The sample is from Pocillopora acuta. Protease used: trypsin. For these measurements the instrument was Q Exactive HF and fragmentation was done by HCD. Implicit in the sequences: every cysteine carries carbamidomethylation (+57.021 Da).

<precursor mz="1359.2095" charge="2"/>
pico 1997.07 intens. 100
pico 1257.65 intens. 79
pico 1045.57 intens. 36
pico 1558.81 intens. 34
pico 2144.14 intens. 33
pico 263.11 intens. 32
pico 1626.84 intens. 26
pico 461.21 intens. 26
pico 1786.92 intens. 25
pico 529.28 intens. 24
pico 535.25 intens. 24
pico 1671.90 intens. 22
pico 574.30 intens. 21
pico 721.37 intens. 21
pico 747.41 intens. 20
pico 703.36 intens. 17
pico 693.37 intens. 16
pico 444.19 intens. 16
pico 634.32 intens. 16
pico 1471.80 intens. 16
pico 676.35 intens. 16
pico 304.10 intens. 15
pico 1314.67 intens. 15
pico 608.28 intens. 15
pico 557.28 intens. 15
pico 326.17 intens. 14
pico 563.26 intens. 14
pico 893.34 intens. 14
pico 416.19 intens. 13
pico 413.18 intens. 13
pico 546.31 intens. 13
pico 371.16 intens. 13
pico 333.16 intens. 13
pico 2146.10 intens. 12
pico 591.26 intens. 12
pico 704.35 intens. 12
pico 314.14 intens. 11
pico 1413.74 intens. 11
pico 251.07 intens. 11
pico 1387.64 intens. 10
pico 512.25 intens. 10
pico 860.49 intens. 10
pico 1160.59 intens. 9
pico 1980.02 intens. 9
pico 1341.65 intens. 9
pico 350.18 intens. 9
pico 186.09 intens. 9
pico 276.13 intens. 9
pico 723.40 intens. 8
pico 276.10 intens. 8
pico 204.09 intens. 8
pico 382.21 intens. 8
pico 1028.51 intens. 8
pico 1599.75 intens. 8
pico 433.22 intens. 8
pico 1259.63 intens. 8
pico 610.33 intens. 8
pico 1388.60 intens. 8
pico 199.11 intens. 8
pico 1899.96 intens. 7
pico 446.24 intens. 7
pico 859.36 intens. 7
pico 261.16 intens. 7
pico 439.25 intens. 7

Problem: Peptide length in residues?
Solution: The peptide has 25 residues.

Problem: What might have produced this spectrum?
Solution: {"GAGQFIFPIDLSITPDGQILVCEVK": 0.99}

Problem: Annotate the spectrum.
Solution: y4 = 535.25, y5 = 634.32, y6 = 747.41, y7 = 860.49, y9 = 1045.57, y10 = 1160.59, y11 = 1257.65, y13 = 1471.80, y14 = 1558.81, y15 = 1671.90, y16 = 1786.92, y18 = 1997.07, y19 = 2144.14, b3 = 186.09, b4 = 314.14, b5 = 461.21, b6 = 574.30, b7 = 721.37, y12-NH3 = 1341.65, y18-NH3 = 1980.02, b5-NH3 = 444.19, b6-NH3 = 557.28, b7-H2O = 703.36, b7-NH3 = 704.35, b10-H2O = 1028.51, a5 = 433.22, a6 = 546.31, a7 = 693.37, internal TP = 199.11, internal FI = 261.16, internal QF = 276.13, internal PID = 326.17, internal GQF = 333.16, internal TPDG = 371.16, internal PIDL = 439.25, internal GQFI = 446.24

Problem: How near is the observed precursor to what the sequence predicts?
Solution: Error in ppm: -3.7 (calculated m/z 1359.2146).

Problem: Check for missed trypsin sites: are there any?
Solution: Missed cleavages: none.